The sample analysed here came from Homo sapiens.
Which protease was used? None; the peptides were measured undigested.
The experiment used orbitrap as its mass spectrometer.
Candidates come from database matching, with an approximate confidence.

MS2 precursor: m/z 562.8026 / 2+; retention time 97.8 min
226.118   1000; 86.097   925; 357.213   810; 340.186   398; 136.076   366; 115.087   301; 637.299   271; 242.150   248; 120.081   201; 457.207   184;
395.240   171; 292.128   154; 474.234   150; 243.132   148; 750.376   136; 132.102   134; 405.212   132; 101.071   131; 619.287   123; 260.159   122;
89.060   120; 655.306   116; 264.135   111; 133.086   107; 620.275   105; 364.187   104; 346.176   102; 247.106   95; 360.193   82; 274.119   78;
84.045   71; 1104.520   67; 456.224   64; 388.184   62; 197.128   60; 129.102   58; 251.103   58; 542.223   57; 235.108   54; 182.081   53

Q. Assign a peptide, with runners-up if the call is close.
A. QYISYIPQI
Confidence: high

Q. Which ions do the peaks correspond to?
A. y1 at 132.102; y2 at 260.159; y3 at 357.213; b2 at 292.128; b3 at 405.212; b5 at 655.306; y2-H2O at 242.150; y2-NH3 at 243.132; y3-NH3 at 340.186; b2-H2O at 274.119; b3-NH3 at 388.184; b4-H2O at 474.234; b5-H2O at 637.299; b6-H2O at 750.376; a1 at 101.071; a2 at 264.135; internal PQ at 226.118; internal SY at 251.103; internal YIS-H2O at 346.176; internal YIS at 364.187; immonium Q-NH3 at 84.045; immonium L/I at 86.097; immonium Y at 136.076

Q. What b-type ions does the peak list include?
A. b2, b3 and b5.

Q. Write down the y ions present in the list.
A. y1, y2 and y3.

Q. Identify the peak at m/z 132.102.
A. m/z 132.102 corresponds to y1, i.e. the last residue (I), charge 1+.

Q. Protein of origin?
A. Ataxin-2-like protein (ATXN2L, Q8WWM7), residues 709 to 717.